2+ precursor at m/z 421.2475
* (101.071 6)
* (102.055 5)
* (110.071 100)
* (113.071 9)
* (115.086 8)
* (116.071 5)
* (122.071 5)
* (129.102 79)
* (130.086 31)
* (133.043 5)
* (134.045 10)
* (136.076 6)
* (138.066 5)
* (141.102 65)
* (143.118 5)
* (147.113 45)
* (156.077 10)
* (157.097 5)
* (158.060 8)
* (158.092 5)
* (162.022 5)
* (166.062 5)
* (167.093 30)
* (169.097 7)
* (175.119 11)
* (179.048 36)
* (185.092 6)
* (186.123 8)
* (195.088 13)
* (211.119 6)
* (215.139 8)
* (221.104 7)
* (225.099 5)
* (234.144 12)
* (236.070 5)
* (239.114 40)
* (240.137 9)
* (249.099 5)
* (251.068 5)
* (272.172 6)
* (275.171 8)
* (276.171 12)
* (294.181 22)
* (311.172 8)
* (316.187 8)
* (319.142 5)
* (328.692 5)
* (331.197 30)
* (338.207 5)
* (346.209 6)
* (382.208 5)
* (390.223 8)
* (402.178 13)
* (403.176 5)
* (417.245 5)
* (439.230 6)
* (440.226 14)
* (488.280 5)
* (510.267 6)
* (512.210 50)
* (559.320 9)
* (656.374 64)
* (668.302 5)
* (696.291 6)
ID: [+57.0215]-KPAAAAGAK, high, 85% / another sequence or form, very low, 15%
PTMs: carbamidomethylation on the N-terminus; Theoretical neutral mass: 840.4818 Da; Mass error: -1.5 ppm; Bond coverage: 7 of 8; From protein: Histone H1.4 (H1-4, P10412); Residues: 160-168; Species: Homo sapiens; Observed mass: 840.480 Da; Order not shown by the fragments: G7-A8
Fragment ions:
* (101.071 6) <unknown>
* (102.055 5) <unknown>
* (110.071 100) <unknown>
* (113.071 9) <unknown>
* (115.086 8) <unknown>
* (116.071 5) <unknown>
* (122.071 5) <unknown>
* (129.102 79) <y1-H2O>
* (130.086 31) <y1-NH3>
* (133.043 5) <unknown>
* (134.045 10) <unknown>
* (136.076 6) <unknown>
* (138.066 5) <unknown>
* (141.102 65) <unknown>
* (143.118 5) <unknown>
* (147.113 45) <y1>
* (156.077 10) <unknown>
* (157.097 5) <unknown>
* (158.060 8) <unknown>
* (158.092 5) <unknown>
* (162.022 5) <unknown>
* (166.062 5) <unknown>
* (167.093 30) <unknown>
* (169.097 7) <unknown>
* (175.119 11) <unknown>
* (179.048 36) <unknown>
* (185.092 6) <unknown>
* (186.123 8) <b1>
* (195.088 13) <unknown>
* (211.119 6) <unknown>
* (215.139 8) <unknown>
* (221.104 7) <unknown>
* (225.099 5) <unknown>
* (234.144 12) <unknown>
* (236.070 5) <unknown>
* (239.114 40) <unknown>
* (240.137 9) <b5-NH3++>
* (249.099 5) <unknown>
* (251.068 5) <unknown>
* (272.172 6) <unknown>
* (275.171 8) <y3>
* (276.171 12) <unknown>
* (294.181 22) <unknown>
* (311.172 8) <internal PAAA>
* (316.187 8) <unknown>
* (319.142 5) <unknown>
* (328.692 5) <y8++>
* (331.197 30) <unknown>
* (338.207 5) <unknown>
* (346.209 6) <y4>
* (382.208 5) <internal PAAAA>
* (390.223 8) <unknown>
* (402.178 13) <unknown>
* (403.176 5) <unknown>
* (417.245 5) <y5>
* (439.230 6) <internal PAAAAG>
* (440.226 14) <unknown>
* (488.280 5) <y6>
* (510.267 6) <unknown>
* (512.210 50) <unknown>
* (559.320 9) <y7>
* (656.374 64) <y8>
* (668.302 5) <unknown>
* (696.291 6) <unknown>

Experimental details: The sample is from Homo sapiens. Sample details: material: skin stratum corneum (tape strip); clinical group: normal skin. The peptides result from digestion with trypsin. These are HCD spectra acquired on Q Exactive.